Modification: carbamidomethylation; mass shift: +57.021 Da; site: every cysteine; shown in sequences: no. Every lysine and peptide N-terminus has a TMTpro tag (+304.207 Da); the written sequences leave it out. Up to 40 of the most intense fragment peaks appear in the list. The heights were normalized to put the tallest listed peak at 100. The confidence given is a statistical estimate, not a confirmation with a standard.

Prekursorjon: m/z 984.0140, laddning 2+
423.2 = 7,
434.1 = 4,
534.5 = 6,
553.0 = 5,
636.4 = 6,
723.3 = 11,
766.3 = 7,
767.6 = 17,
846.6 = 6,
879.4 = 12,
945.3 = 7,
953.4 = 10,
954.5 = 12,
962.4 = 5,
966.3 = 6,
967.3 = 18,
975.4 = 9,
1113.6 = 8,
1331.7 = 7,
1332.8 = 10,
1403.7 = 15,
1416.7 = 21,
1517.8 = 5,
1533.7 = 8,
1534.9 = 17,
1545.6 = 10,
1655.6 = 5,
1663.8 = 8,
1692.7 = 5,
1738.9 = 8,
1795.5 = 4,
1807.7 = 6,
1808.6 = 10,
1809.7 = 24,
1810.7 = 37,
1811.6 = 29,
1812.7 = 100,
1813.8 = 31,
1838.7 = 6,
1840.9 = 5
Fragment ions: y3 (423.2), y6 (1113.6), y8 (1331.7), y10 (1533.7), y10 2+ (767.6), b1 (434.1), b3 (636.4), b4 (723.3), b9 2+ (846.6), a9 (1663.8)
ID: EMASMKEEFTR
Chance of being right: 90%
Lower-ranked matches: none found
Molecular formula: C72[13C]14H141N17[15N]4O26S2
Theoretical neutral mass: 1966.0149 Da
Share of listed intensity explained: 16%
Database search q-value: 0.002
From protein: Myosin-7 (MYH7, P12883)
Protein positions: 848-858
Observed mass: 1966.013 Da

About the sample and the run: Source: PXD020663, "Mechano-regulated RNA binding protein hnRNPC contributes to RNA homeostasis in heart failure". The sample under study is from Homo sapiens. Cleaved with trypsin. Run on Orbitrap Fusion Lumos, fragmented with CID. The fragment scans are low resolution (about ±0.5 m/z).